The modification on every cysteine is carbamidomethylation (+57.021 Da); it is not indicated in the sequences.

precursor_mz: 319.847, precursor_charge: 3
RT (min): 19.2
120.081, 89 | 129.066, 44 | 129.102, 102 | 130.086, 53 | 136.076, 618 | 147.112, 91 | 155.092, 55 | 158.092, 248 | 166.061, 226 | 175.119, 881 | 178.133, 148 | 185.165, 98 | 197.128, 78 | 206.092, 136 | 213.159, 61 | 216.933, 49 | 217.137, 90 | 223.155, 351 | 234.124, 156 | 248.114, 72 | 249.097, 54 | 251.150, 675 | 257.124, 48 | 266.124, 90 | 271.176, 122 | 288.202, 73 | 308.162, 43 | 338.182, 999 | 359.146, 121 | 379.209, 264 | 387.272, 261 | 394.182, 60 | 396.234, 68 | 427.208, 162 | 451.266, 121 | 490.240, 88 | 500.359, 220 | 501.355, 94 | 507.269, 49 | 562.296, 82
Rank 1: IHQQIYR
Est. probability: 0.99
Lower-ranked matches: nothing close
Modified residues: none | Calculated monoisotopic mass: 956.5192 Da | Share of listed intensity explained: 62% | Bond coverage: 5 of 6 | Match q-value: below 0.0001 | Residues the ladder does not order: I1-H2
Identified fragments:
- y1, 175.119
- y2, 338.182
- y3, 451.266
- b2, 251.150
- b3, 379.209
- b4, 507.269
- y1-NH3, 158.092
- y4-NH3, 562.296
- b4-NH3, 490.240
- a2, 223.155
- int. QQ, 257.124
- int. HQ, 266.124
- int. HQQ, 394.182
- imm(Y), 136.076

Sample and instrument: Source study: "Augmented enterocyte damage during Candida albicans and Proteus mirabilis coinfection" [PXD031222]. The study covers Candida albicans and Proteus mirabilis HI4320. Sample details: strain: HI4320; medium: KBM cell culture medium; treatment: none (unconditioned medium); time: 5 h. Digestion protease: trypsin. Acquisition instrument: Q Exactive HF.